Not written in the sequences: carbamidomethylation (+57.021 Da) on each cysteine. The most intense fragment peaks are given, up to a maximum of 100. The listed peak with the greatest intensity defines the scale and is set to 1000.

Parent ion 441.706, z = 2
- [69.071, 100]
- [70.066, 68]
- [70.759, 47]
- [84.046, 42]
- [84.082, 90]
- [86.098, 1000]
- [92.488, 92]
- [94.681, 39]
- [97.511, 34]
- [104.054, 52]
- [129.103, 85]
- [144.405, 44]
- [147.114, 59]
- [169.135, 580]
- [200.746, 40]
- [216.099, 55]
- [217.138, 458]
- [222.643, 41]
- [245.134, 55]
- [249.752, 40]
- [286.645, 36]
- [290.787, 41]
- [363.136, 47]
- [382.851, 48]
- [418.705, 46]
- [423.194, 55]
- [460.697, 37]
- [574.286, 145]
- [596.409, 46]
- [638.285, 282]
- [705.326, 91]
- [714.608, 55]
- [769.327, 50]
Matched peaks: immonium E-H2O at 84.046 | immonium K-NH3 at 84.082 | immonium L/I at 86.098 | immonium M at 104.054 | y1-H2O at 129.103 | y1 at 147.114 | internal-SQ at 216.099 | a2 at 217.138 | b2 at 245.134 | internal-SQM(+15.99) at 363.136 | y3 at 423.194 | y5-CH4SO at 574.286 | y5 at 638.285 | y6-CH4SO at 705.326 | y6 at 769.327
Match: IMSQM(+15.99)EK
Confidence in the match: probable
Chemical formula: C35H63N9O13S2
Calculated monoisotopic mass: 881.3987 Da
From protein: Aspartate aminotransferase (GOT1, A0A671W439)
Organism: Sparus aurata
Observed mass: 881.397 Da

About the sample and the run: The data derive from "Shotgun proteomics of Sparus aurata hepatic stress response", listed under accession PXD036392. The sample comes from Sparus aurata. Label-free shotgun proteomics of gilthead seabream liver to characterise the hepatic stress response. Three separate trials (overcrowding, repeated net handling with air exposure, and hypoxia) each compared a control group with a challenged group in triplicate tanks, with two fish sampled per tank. The sample: material: liver; trial: hypoxia; time: 48 h. The digest was prepared with trypsin. The mass spectrometer used for acquisition was Q Exactive.